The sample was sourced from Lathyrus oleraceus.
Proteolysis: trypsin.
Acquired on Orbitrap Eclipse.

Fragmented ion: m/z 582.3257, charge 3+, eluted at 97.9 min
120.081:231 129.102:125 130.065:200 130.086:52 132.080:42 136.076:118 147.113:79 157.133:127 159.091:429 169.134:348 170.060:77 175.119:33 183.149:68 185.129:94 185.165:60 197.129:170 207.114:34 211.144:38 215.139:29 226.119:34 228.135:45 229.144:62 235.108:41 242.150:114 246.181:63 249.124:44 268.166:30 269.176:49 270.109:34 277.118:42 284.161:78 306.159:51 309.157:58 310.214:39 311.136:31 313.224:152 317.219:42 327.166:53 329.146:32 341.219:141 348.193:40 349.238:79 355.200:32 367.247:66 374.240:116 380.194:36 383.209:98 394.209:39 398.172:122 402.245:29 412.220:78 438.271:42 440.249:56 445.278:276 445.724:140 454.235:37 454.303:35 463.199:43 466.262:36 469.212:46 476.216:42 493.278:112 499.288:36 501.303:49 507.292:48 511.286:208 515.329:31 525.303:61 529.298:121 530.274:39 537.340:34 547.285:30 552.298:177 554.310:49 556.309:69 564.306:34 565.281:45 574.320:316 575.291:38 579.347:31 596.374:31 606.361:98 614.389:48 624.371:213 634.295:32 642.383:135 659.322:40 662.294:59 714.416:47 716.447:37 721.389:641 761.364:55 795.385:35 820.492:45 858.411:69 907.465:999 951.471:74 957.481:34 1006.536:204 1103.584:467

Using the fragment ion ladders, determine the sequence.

Precursor neutral mass is 1743.955 Da (m/z 582.3257, charge state 3+).

The y series is read from the C-terminus and starts from water plus a proton (19.018):
y1 147.113: +128.095 = K
y2 246.181: +99.068 = V
y3 317.219: +71.038 = A
y4 374.240: +57.021 = G
y5 445.278: +71.038 = A
y6 574.320: +129.042 = E
y7 721.389: +147.069 = F
y8 907.465: +186.076 = W
y9 1006.536: +99.071 = V
y10 1103.584: +97.048 = P
From the end of the y ladder to the whole peptide (MH+): 641.38 = residues left unassigned

Here is the b series, read from the N-terminus and starting from a proton (1.007):
b2 185.129: +184.122 = a gap, perhaps A + L/I
b3 242.150: +57.021 = G
b4 341.219: +99.069 = V
b6 529.298: +188.079 = a gap, perhaps G + M, or S + T
b7 642.383: +113.085 = L/I

Combined: <gap 184.122>GV<gap 188.079>LPVWFEAGAVK. These steps give only the mass of each gap. Any L could be I.

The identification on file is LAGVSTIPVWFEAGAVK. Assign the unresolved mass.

LA accounts for the 184.122 gap (calc. 184.121).
ST accounts for the 188.079 gap (calc. 188.080).
The peptide's calculated mass is 1743.956 Da.

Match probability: 99%
Annotation:
120.081 imm(F)
129.102 y1-H2O
130.086 y1-NH3
147.113 y1
157.133 a2
159.091 imm(W)
169.134 int PV-CO
183.149 int IP-CO
185.129 b2
197.129 int PV
211.144 int IP
215.139 int TI
228.135 int AGV
242.150 b3
246.181 y2
249.124 int FE-CO
277.118 int FE
310.214 int IPV
313.224 a4
317.219 y3
329.146 int EAGA
341.219 b4
374.240 y4
383.209 int PVW
445.278 y5
445.724 y8-NH3²⁺
454.235 y8²⁺
463.199 int WFE
501.303 a6
511.286 b6-H2O
529.298 b6
530.274 int PVWF
552.298 y10²⁺
556.309 y6-H2O
574.320 y6
614.389 a7
624.371 b7-H2O
642.383 b7
659.322 int PVWFE
721.389 y7
820.492 b9-H2O
907.465 y8
1006.536 y9
1103.584 y10